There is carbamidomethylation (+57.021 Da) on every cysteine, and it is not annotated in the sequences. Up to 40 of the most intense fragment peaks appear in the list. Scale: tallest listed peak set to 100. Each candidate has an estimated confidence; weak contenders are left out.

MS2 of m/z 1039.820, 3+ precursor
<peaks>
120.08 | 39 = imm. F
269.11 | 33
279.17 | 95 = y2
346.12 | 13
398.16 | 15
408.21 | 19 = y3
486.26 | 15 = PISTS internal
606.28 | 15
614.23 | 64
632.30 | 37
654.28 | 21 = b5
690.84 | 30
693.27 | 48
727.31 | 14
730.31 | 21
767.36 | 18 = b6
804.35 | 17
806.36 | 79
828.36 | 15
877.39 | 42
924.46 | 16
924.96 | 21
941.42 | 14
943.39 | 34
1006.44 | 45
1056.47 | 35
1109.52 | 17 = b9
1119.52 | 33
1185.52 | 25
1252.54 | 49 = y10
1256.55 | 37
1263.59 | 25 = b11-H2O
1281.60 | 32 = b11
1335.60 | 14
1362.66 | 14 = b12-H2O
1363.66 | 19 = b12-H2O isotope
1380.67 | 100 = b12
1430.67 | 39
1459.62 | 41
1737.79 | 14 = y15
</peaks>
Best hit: EFDYVINDLTAVPISTSPEEDSTWEFL, 90%
Modifications: none; Formula: C142H205N29O50; Share of listed intensity explained: 37%; Cleavages seen: 8 of 26; Organism: Homo sapiens; Observed mass: 3116.438 Da; Stretches of unproven order: E1-V5, N7-L9, T10-A11, P13-S17, P18-W24, F26-L27

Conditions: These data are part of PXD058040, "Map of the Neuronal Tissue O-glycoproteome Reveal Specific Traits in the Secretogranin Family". The sample was sourced from Homo sapiens. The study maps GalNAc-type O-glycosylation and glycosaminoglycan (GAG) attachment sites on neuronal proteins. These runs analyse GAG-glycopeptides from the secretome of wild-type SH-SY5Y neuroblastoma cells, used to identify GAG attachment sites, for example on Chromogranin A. Enzyme: trypsin. Acquisition details: instrument Orbitrap Fusion, fragmentation HCD.